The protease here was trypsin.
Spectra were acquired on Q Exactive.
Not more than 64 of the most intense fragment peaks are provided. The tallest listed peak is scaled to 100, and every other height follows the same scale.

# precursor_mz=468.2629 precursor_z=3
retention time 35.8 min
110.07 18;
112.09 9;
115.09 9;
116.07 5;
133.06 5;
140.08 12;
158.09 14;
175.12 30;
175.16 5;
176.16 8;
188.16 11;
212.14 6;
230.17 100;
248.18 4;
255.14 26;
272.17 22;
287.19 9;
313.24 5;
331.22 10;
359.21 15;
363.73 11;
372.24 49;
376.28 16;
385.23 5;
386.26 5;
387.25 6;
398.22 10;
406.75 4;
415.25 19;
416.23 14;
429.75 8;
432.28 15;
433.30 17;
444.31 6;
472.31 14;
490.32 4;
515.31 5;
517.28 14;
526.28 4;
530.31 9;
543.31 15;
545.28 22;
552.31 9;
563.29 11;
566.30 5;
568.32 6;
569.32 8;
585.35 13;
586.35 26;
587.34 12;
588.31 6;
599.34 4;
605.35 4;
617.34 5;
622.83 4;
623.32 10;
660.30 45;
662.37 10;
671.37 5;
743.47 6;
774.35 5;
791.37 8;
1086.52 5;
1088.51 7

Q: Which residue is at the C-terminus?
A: Arginine, written R.

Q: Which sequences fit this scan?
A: {"(tmt)-EGEN(deam)NK(tmt)PR": "99%"}

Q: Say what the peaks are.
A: 175.12 = y1, 272.17 = y2, 743.47 = y4, 372.24 = y4^2, 429.75 = y5^2, 359.21 = b1, 416.23 = b2, 545.28 = b3, 660.30 = b4, 774.35 = b5, 566.30 = b6^2, 158.09 = y1-NH3, 255.14 = y2-NH3, 363.73 = y4-NH3^2, 398.22 = b2-H2O, 331.22 = a1, 517.28 = a3, 112.09 = imm R-NH3, 230.17 = tag ion

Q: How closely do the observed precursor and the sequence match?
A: The m/z should be 468.2612 in theory, so the error is +3.6 ppm.

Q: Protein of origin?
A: Chromobox protein homolog 5 (CBX5, P45973), residues 75 to 82.

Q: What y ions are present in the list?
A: y1, y2, y4 and y5.